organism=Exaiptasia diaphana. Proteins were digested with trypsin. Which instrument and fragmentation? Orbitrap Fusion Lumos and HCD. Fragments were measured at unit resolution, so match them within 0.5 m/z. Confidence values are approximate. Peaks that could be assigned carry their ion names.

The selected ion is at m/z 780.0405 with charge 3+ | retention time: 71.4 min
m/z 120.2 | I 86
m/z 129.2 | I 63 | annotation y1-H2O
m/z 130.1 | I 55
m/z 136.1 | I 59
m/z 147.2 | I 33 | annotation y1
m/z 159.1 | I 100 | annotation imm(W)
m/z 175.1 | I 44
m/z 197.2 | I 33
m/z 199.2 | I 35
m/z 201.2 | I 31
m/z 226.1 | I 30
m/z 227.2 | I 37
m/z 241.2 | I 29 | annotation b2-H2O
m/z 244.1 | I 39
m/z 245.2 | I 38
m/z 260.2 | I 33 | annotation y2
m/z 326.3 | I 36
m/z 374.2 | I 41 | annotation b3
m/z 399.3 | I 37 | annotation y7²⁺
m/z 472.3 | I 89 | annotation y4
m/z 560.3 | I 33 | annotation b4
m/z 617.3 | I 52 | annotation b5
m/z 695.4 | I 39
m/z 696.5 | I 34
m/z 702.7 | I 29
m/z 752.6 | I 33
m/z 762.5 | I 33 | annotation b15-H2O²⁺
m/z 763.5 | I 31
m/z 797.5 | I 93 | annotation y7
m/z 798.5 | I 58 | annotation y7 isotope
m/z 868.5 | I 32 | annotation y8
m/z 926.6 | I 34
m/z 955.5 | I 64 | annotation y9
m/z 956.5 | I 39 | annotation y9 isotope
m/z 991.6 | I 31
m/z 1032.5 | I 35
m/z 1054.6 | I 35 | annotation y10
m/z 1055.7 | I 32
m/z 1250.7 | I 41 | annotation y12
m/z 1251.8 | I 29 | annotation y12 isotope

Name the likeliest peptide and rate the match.
1. (+42.01)-SEDWGAVDDAPVVSAPEVPDIK - 99%

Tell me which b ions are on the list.
b3, b4 and b5.

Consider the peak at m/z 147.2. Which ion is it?
The peak at m/z 147.2 is y1: the last residue (K), charge 1+.